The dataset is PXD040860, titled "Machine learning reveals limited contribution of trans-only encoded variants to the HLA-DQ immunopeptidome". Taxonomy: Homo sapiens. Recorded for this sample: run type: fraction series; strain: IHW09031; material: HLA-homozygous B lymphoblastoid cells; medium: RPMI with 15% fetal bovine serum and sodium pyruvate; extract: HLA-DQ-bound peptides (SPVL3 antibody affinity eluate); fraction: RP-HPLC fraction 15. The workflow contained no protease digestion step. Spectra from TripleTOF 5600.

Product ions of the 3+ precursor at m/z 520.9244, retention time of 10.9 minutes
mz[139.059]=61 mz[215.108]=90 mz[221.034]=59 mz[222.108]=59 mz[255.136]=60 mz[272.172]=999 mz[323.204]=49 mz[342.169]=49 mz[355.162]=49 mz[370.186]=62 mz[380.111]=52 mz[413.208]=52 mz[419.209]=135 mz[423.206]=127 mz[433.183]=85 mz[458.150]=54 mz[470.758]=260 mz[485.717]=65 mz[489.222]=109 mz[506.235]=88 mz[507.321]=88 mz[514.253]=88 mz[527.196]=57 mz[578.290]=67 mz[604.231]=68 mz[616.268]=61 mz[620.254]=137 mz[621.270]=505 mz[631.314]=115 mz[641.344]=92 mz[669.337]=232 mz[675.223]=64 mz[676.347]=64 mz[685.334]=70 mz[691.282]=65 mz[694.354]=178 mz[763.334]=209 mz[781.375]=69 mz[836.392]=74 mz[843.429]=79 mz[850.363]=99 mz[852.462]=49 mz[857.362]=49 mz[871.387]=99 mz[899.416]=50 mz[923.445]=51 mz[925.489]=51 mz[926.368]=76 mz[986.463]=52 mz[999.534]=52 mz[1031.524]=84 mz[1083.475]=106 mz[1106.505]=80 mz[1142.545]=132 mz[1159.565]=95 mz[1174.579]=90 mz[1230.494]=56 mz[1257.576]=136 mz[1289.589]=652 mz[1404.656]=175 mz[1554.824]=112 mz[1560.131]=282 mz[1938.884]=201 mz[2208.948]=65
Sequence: RFDSDAASPRGEPR (99%)
Molecular formula: C64H101N23O23
Calculated mass: 1559.7441 Da
Backbone bonds with an ion: 8 of 13
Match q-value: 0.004
Precursor neutral mass: 1559.751 Da
Peak annotations:
m/z 255.136: y2-NH3
m/z 272.172: y2
m/z 419.209: b3
m/z 470.758: y9++
m/z 489.222: b4-NH3
m/z 506.235: b4
m/z 604.231: b5-NH3
m/z 621.270: b5
m/z 685.334: b13-NH3++
m/z 694.354: y6-NH3
m/z 763.334: b7
m/z 781.375: y7-NH3
m/z 850.363: b8
m/z 852.462: y8-NH3
m/z 923.445: y9-NH3
m/z 1142.545: y11
m/z 1257.576: y12
m/z 1289.589: b12
m/z 1404.656: y13